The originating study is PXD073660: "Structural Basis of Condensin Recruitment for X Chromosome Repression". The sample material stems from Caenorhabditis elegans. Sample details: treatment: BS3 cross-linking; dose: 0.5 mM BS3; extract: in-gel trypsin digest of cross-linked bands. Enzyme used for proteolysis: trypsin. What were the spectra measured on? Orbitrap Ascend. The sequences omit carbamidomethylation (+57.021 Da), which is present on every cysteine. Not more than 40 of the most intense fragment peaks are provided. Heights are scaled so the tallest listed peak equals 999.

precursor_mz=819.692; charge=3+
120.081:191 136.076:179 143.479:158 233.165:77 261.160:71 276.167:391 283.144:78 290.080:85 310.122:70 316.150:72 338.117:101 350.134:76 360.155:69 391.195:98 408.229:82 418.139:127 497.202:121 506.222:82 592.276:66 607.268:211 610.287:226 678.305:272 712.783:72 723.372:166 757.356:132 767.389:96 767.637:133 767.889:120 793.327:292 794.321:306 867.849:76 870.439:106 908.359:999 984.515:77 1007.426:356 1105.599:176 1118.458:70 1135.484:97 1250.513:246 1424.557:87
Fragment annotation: none made
First choice: no confident match
Precursor neutral mass: 2456.054 Da